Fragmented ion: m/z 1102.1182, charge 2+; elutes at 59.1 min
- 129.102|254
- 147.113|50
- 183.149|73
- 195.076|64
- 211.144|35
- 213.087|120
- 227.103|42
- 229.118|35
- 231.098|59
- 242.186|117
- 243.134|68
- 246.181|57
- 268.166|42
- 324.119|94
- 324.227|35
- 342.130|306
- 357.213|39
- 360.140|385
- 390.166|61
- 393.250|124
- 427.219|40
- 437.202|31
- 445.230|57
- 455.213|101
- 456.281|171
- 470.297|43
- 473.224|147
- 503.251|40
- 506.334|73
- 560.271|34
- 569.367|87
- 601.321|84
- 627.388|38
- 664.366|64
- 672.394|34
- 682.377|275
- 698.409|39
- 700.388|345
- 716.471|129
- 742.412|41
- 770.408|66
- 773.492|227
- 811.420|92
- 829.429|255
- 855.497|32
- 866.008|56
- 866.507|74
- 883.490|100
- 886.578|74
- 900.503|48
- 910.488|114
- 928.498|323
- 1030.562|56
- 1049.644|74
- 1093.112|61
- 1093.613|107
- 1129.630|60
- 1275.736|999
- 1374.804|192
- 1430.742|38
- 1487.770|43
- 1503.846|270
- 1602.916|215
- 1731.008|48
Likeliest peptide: ETELKVEVPEYLGPLLFVK - secure
Formula: C105H167N21O30
Theoretical neutral mass: 2202.2188 Da
Cleavages seen: 15 of 18
Protein's organism: Homo sapiens
Measured neutral mass: 2202.222 Da
Residues whose order the peaks leave open: E1-T2, P9-E10, P14-L15
What each peak is: 147.113 is y1 | 246.181 is y2 | 393.250 is y3 | 506.334 is y4 | 716.471 is y6 | 773.492 is y7 | 886.578 is y8 | 1049.644 is y9 | 1275.736 is y11 | 1374.804 is y12 | 1503.846 is y13 | 1602.916 is y14 | 1731.008 is y15 | 866.008 is y15++ | 231.098 is b2 | 360.140 is b3 | 473.224 is b4 | 601.321 is b5 | 700.388 is b6 | 829.429 is b7 | 928.498 is b8 | 1430.742 is b12 | 1487.770 is b13 | 129.102 is y1-H2O | 213.087 is b2-H2O | 342.130 is b3-H2O | 455.213 is b4-H2O | 682.377 is b6-H2O | 811.420 is b7-H2O | 910.488 is b8-H2O | 445.230 is a4 | 672.394 is a6 | 900.503 is a8 | 1093.112 is precursor-H2O++ | 1093.613 is precursor-NH3++ | 183.149 is internal PL-CO | 211.144 is internal PL | 227.103 is internal PE | 229.118 is internal VE | 242.186 is internal LK | 243.134 is internal EL | 268.166 is internal LGP | 324.227 is internal PLL | 357.213 is internal KVE | 390.166 is internal PEY | 456.281 is internal KVEV | 470.297 is internal ELKV | 503.251 is internal PEYL | 560.271 is internal PEYLG | 866.507 is y15++ isotope

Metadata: Sample organism: Homo sapiens. Proteolysis was carried out with trypsin. The fragmentation method was HCD.